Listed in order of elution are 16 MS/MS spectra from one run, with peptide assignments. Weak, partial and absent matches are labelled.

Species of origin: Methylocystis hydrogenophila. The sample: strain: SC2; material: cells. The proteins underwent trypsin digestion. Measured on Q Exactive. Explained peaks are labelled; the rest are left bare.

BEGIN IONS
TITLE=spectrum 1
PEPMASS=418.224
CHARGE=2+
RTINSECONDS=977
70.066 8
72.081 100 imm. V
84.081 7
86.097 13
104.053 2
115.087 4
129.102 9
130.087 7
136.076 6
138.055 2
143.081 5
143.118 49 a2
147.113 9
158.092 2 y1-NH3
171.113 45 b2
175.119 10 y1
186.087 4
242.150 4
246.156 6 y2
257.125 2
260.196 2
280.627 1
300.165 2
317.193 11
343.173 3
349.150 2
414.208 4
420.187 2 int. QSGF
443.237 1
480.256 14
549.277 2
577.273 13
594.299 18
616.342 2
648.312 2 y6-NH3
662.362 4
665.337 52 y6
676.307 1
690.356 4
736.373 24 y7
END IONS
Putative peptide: VAQSGFAR - low, 50%; alternatively something else - low, 50%

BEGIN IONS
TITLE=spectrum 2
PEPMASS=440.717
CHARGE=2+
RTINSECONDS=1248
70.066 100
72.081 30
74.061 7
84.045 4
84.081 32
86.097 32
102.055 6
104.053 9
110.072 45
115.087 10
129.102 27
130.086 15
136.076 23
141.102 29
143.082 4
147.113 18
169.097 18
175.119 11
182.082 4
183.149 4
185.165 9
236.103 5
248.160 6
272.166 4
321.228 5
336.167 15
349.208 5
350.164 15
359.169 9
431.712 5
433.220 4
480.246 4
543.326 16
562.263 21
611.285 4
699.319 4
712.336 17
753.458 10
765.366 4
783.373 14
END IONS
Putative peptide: unassigned

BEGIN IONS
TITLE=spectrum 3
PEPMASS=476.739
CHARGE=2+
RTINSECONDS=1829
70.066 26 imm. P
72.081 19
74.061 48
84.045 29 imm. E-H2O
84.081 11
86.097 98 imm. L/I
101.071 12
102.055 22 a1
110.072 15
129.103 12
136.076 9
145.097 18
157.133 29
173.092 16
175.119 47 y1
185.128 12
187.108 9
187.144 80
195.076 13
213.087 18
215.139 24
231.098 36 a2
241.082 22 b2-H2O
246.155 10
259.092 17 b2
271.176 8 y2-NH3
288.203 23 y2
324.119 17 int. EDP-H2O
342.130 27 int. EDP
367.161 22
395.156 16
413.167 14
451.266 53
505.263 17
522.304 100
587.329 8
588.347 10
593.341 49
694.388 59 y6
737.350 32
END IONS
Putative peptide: EEDPPPLR - very low, 35%; alternatively ETAEFSLR - very low, 30%; alternatively something else - very low, 35%

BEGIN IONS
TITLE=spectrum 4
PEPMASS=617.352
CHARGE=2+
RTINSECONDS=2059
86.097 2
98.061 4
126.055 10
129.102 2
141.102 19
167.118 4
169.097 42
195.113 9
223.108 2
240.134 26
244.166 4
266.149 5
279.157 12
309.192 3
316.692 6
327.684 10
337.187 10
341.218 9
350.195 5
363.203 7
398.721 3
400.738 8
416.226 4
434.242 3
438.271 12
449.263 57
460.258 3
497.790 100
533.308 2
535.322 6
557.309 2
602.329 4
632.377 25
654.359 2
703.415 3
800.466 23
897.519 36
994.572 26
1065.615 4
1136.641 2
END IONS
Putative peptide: not identified

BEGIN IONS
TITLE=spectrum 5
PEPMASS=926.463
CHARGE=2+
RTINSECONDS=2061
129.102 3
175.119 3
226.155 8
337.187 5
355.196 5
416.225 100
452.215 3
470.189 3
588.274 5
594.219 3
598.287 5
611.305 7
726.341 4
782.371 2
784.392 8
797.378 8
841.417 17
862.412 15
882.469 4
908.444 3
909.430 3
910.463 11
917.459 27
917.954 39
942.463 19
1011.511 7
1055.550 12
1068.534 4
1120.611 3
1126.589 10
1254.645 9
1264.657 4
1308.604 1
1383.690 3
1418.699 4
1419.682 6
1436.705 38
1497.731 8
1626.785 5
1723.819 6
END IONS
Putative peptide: unidentified

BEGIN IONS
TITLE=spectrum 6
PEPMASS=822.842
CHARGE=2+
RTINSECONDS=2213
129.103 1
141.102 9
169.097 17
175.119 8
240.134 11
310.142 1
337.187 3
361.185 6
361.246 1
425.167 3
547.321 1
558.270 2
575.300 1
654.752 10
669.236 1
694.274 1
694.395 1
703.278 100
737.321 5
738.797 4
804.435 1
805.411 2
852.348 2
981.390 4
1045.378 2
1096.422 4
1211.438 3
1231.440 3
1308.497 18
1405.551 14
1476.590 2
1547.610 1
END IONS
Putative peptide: no reliable match

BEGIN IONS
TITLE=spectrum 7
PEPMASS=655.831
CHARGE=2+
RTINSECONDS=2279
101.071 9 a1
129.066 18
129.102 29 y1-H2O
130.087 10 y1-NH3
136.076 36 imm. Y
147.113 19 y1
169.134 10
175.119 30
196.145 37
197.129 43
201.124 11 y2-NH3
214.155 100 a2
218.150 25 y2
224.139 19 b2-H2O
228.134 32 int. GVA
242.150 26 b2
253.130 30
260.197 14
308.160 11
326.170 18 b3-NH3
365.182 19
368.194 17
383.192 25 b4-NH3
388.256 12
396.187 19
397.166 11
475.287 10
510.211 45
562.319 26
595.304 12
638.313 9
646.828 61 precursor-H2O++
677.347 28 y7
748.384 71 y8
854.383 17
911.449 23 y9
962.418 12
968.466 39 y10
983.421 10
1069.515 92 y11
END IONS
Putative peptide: QITGYAESSGVAK - very high, 99%
Modified residues: none; Monoisotopic mass: 1309.6514 Da; Bonds covered: 7 of 12; Order taken from the database: Q1-I2, E7-V11

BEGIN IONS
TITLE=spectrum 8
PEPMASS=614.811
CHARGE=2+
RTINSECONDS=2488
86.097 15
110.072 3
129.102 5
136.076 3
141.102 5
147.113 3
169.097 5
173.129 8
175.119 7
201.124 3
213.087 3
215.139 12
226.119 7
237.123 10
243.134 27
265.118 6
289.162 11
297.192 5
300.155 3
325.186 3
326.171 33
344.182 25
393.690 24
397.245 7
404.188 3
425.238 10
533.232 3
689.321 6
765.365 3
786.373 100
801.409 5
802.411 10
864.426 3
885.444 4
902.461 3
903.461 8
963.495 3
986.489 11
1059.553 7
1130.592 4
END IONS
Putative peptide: no reliable match

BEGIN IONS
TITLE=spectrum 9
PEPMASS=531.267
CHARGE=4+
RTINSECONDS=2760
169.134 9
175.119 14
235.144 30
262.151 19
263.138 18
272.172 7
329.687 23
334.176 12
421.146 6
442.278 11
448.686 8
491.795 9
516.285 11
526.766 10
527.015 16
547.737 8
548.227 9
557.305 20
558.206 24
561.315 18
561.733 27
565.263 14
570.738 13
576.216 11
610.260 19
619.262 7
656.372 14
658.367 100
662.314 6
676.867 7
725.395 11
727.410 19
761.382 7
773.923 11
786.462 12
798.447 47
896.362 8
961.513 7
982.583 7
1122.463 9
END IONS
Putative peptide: not identified
Some peaks fit a peptide that may have been co-isolated: VYAAVDAVPR, charge 2, m/z 530.79; its peaks: y1 175.119, b2 263.138, y2 272.172, b3 334.176, y4 442.278, y5 557.305, y6 656.372, y7 727.410, y8 798.447, y9 961.513

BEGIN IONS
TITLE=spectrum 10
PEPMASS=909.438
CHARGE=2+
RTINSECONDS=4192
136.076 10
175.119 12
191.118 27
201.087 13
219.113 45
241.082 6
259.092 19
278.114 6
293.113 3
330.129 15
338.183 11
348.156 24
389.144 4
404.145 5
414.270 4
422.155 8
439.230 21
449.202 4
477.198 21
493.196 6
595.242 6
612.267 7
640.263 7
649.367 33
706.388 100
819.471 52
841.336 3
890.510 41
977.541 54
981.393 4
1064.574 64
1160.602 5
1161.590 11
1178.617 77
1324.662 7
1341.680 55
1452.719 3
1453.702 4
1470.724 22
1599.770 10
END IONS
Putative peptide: not identified

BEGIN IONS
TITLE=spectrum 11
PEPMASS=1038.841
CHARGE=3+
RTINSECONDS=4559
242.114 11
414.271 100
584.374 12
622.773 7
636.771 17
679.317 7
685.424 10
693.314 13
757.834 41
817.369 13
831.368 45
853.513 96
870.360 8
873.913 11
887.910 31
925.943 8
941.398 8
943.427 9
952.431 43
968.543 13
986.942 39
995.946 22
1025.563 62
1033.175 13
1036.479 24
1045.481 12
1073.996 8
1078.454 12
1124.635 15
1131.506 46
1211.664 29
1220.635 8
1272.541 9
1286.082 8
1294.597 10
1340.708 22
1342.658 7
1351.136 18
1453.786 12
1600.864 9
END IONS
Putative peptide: none found

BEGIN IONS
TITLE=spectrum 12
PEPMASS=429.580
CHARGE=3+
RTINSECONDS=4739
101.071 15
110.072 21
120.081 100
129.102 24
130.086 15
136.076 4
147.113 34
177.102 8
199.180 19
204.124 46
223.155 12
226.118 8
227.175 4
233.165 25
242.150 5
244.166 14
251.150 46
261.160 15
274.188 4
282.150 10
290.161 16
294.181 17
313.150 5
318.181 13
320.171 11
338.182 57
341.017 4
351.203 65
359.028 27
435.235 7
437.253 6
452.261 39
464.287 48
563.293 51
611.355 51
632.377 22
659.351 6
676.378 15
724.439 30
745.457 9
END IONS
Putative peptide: none found

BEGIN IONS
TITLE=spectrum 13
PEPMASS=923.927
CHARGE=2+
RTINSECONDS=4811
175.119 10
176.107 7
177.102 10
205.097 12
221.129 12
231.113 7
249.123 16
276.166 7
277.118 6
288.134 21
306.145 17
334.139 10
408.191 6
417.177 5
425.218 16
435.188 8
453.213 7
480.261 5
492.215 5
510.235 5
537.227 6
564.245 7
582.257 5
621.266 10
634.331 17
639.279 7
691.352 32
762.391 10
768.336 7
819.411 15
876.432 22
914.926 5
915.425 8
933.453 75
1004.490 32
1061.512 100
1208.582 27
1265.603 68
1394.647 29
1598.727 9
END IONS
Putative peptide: unassigned

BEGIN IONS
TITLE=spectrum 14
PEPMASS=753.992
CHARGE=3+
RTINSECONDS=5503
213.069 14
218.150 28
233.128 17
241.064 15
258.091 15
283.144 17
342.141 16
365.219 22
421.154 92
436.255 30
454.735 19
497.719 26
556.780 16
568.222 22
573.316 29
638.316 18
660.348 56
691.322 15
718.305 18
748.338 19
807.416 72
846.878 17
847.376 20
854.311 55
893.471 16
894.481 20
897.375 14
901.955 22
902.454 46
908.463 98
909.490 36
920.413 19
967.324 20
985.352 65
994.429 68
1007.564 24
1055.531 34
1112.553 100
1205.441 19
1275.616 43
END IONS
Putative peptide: unassigned

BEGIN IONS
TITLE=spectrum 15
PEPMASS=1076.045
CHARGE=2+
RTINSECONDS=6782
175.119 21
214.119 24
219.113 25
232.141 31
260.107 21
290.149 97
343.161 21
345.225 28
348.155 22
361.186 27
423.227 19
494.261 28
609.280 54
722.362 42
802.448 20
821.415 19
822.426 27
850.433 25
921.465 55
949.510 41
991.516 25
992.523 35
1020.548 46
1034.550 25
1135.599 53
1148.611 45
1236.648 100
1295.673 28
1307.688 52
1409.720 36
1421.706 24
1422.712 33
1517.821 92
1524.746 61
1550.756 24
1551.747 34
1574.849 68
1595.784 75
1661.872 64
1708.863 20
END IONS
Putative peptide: not identified

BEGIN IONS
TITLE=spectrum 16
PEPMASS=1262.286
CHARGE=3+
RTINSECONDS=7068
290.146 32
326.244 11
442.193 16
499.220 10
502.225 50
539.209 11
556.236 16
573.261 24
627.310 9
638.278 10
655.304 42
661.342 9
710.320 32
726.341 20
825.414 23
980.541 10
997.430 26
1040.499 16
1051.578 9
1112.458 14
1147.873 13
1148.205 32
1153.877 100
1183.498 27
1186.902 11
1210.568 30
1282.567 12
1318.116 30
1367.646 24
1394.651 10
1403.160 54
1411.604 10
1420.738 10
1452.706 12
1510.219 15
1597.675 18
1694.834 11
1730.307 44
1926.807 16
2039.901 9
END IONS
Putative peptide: unidentified